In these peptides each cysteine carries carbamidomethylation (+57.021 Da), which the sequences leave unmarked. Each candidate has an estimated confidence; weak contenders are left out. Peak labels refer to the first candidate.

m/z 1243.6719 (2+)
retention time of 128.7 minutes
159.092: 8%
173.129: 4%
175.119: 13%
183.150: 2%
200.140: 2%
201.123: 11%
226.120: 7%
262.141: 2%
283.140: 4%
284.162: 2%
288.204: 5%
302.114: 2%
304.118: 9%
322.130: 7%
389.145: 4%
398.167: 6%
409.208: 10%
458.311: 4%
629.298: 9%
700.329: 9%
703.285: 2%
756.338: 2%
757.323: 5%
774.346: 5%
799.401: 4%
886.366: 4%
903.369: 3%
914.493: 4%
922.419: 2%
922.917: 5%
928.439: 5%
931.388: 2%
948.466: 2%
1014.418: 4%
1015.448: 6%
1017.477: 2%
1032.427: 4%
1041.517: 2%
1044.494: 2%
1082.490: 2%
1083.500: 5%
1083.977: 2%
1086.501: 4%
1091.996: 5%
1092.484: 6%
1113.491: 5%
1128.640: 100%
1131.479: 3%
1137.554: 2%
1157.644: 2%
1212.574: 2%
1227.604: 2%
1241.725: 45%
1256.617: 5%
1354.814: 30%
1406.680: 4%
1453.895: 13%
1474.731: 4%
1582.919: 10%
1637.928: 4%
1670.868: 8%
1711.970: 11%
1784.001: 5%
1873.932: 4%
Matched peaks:
175.119  y1 +R
288.204  y2 +L
458.311  y4 +GI
1128.640  y11
1241.725  y12 +L
1354.814  y13 +I
1582.919  y15 +EV
1711.970  y16 +E
201.123  b2 +TV
757.323  b7-H2O
886.366  b8-H2O
173.129  a2
302.114  int. WD
389.145  int. WDS
159.092  Imm-W
Suggested sequence: TVWDSDAEEVILPSSTGQLGILR (90%)
Modifications: none; Calculated mass: 2485.2700 Da; Share of listed intensity explained: 54%; Backbone bonds with an ion: 9 of 22; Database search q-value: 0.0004; Stretches of unproven order: T1-V2, W3-A7, E9-V10, P13-L19, G20-I21

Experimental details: Enzyme used for proteolysis: trypsin. MS/MS acquired on Q Exactive.